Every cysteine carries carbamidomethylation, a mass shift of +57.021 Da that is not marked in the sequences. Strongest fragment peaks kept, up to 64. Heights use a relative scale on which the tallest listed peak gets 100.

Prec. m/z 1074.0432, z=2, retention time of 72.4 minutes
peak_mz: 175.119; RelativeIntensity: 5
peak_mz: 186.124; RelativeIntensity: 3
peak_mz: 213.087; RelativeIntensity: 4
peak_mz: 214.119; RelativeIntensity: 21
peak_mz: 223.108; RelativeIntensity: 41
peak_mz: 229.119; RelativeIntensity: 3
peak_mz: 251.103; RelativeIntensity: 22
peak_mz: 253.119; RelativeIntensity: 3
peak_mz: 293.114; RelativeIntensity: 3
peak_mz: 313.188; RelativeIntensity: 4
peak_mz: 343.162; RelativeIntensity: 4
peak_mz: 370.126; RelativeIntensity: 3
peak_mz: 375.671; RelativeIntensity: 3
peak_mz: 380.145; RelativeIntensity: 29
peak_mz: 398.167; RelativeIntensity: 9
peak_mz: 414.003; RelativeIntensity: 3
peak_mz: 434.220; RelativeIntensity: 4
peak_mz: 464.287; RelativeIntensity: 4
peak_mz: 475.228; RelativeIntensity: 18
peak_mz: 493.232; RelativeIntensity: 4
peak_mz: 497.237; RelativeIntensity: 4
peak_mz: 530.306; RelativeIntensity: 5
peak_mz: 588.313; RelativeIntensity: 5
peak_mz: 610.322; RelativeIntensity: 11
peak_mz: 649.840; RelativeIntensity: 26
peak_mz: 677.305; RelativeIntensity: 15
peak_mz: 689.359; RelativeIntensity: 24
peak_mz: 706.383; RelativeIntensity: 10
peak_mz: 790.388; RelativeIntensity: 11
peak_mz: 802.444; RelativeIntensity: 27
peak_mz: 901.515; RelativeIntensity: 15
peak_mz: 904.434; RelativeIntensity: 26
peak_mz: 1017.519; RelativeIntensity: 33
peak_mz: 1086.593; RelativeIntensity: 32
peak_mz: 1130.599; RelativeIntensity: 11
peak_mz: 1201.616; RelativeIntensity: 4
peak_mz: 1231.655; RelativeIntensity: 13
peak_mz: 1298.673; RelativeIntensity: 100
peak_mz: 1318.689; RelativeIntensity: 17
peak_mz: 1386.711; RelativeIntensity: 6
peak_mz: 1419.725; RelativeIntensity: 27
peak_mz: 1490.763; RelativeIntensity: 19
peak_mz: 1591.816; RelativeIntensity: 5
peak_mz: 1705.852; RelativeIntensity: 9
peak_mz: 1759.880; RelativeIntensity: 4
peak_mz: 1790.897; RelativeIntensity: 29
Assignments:
- 175.12: y1 +R
- 434.22: y3 +CV
- 677.31: y5 +NE
- 790.39: y6 +I
- 904.43: y7 +N
- 1017.52: y8 +L
- 1130.60: y9 +I
- 1231.66: y10 +T
- 1318.69: y11 +S
- 1419.73: y12 +T
- 1490.76: y13 +A
- 1591.82: y14 +T
- 1705.85: y15 +N
- 214.12: b2 +VN
- 313.19: b3 +V
- 186.12: a2
- 343.16: int(NVE)
Candidates: {"VNVENTATSTILNINECVR": "99%"}
Mods: only the fixed ones | Formula: C88H151N27O33S | Calculated monoisotopic mass: 2146.0688 Da | Precursor error: +1.4 ppm | Share of listed intensity explained: 33% | Bond coverage: 15 of 18 | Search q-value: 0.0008 | From protein: Titin (Ttn, A2ASS6) | Protein positions: 22901-22919 | Protein's organism: Mus musculus | Observed mass: 2146.072 Da

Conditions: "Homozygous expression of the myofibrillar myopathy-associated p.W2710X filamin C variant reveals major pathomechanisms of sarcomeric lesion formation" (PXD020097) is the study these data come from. Biological source: Mus musculus. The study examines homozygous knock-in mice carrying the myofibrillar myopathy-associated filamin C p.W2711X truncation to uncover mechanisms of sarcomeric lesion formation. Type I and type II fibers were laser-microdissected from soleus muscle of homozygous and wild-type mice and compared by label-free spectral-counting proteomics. The proteins had been digested by trypsin. Spectrometer: Q Exactive.